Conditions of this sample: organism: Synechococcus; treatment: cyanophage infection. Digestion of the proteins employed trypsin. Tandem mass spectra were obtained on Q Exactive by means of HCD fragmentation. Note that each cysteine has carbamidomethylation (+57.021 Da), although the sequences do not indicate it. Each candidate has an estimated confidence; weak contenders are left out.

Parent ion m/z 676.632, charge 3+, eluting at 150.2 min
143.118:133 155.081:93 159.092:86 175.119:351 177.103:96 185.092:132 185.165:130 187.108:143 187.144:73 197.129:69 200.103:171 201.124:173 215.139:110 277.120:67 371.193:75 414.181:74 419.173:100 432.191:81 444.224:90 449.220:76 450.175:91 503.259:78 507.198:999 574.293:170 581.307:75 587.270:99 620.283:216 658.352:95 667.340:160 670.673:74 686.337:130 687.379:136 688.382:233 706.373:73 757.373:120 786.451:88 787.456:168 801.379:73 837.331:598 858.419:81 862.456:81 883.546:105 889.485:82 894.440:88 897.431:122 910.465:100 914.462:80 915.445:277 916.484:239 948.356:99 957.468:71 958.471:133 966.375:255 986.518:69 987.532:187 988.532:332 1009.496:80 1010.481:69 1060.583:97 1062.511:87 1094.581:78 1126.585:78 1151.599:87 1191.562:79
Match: DDVKEVATGFECGIGCDR
P(correct): 0.99
Also possible: none found
Modifications: only the fixed ones
Calculated mass: 2026.8724 Da
Explained intensity: 42%
Backbone bonds with an ion: 11 of 17
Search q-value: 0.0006
Residues whose order the peaks leave open: D1-E5, C12-G13, C16-D17
Ions assigned:
175.119 → y1
450.175 → y3
507.198 → y4
620.283 → y5
837.331 → y7
419.173 → y7²⁺
966.375 → y8
587.270 → b5
686.337 → b6
757.373 → b7
858.419 → b8
915.445 → b9
1062.511 → b10
1191.562 → b11
948.356 → y8-H2O
897.431 → b9-H2O
449.220 → b9-H2O²⁺
277.120 → internal-FE